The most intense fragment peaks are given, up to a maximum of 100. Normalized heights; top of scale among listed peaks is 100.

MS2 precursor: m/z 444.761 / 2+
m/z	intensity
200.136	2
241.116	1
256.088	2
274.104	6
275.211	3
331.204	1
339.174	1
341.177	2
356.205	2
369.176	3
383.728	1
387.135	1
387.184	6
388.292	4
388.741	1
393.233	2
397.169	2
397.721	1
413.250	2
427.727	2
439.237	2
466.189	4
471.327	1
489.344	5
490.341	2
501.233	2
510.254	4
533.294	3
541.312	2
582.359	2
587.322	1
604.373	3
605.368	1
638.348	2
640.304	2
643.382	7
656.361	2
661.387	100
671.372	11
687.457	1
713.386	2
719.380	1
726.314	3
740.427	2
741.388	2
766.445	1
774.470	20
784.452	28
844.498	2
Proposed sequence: NIGDTLKK
Assignment confidence: 99%
Other candidates: none
Mods: none; Chemical formula: C38H69N11O13; Theoretical neutral mass: 887.5076 Da; Explained intensity: 59%; Bond coverage: 6 of 7; Observed mass: 887.507 Da
Annotated peaks:
mz,ion
200.136,a2
274.104,int. GDT
275.211,y2
331.204,y6²⁺
388.292,y3
471.327,y4-H2O
489.344,y4
501.233,b5
604.373,y5
643.382,y6-H2O
661.387,y6
774.470,y7

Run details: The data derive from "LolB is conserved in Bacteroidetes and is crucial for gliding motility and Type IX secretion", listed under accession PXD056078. Biological source: Flavobacterium johnsoniae. The proteins had been digested by trypsin. Instrument | timsTOF Pro.